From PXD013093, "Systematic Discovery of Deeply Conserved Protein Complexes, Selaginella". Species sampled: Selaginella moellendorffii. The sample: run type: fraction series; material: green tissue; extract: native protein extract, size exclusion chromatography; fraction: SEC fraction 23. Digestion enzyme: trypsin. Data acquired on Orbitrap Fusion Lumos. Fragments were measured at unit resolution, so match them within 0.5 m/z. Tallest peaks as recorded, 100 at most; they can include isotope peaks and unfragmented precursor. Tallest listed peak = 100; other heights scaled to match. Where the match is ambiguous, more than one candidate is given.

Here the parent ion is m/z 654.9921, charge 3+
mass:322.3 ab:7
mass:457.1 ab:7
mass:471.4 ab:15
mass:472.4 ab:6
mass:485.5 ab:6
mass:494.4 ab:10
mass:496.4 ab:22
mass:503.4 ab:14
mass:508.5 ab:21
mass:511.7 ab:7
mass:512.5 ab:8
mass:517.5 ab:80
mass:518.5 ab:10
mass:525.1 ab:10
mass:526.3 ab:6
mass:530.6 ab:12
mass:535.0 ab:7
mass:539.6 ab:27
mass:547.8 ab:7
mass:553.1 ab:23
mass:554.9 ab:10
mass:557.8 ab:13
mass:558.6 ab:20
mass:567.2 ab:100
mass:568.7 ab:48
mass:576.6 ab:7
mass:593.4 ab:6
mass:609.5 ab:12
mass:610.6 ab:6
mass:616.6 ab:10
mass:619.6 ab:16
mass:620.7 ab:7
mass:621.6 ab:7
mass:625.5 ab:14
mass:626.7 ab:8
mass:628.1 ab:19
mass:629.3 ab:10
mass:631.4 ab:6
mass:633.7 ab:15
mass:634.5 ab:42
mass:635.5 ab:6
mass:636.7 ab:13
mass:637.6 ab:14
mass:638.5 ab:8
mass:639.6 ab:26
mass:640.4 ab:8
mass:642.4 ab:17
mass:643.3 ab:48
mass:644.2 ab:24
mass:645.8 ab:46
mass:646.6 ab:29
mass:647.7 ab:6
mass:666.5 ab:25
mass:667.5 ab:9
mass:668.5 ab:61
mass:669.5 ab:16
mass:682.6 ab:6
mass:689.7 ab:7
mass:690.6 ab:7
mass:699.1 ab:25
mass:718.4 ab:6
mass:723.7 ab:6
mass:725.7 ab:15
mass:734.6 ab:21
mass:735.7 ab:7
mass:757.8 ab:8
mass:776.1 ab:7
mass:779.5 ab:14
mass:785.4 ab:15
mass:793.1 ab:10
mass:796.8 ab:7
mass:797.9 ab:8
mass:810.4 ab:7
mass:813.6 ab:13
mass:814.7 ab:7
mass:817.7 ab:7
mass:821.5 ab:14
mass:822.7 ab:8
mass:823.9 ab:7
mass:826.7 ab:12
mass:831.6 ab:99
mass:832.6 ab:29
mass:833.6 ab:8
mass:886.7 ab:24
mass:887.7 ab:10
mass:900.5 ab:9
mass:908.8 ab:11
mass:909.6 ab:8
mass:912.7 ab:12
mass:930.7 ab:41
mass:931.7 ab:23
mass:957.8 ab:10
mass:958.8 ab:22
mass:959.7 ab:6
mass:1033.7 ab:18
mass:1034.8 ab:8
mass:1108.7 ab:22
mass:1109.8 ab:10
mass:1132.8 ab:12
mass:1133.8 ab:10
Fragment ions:
567.2 b(11)^2
831.6 y(7)
517.5 b(10)^2
668.5 y(6)
930.7 y(8)
832.6 y(7) 13C
539.6 y(9)^2
639.6 b(12)-H2O^2
699.1 b(13)^2
666.5 b(7)
931.7 y(8) 13C
496.4 y(4)
734.6 b(14)^2
508.5 b(5) or b(10)-H2O^2
1033.7 b(10)
669.5 y(6) 13C
725.7 b(14)-H2O^2
813.6 y(7)-H2O
826.7 b(16)-H2O^2
1132.8 b(11)
609.5 b(6)
1133.8 b(11) 13C
667.5 b(7) 13C
1034.8 b(10) 13C
814.7 y(7)-H2O 13C
Interpretation: GVLHTTGGYM[Oxidation]VYTATTFK, 99%
Modifications: oxidation on M10; Formula: C89H135N21O27S; Precursor error: -0.6 ppm; Explained intensity: 44%; Backbone bonds with an ion: 8 of 17; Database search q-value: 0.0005; Observed mass: 1961.954 Da; Order not fixed by the main ion series: G1-T6, G8-Y9, T15-K18